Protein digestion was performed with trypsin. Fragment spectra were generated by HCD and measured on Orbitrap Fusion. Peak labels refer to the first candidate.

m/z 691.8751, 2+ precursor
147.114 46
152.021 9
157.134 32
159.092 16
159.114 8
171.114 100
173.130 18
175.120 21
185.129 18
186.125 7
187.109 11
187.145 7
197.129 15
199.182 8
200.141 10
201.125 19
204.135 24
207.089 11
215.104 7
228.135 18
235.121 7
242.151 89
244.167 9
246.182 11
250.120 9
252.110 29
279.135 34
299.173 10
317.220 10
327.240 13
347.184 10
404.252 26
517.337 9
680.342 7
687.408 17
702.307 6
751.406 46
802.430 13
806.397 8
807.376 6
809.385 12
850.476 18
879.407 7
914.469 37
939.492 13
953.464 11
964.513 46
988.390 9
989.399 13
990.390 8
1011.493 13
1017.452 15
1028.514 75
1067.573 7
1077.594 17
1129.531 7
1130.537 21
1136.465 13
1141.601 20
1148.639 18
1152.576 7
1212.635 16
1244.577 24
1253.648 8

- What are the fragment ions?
    147.114 y1
  157.134 int. AI-28
  171.114 b2
  173.130 int. LS-28
  185.129 int. AI
  186.125 y2-18
  187.109 y2-17
  200.141 int. IN-28
  201.125 int. LS
  204.135 y2
  228.135 int. IN
  242.151 b3
  299.173 int. AIN
  317.220 y3
  404.252 y4
  517.337 y5
  687.408 y7-64
  751.406 y7
  850.476 y8-64
  914.469 y8
  964.513 y9-64
  1011.493 y9-17
  1028.514 y9
  1077.594 y10-64
  1141.601 y10
  1148.639 y11-64
  1212.635 y11

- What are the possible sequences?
  VAAINYSM(ox)LSLGK [0.90]

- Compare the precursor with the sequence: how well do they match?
  The calculated m/z comes out at 691.8710, for an error of +5.9 ppm.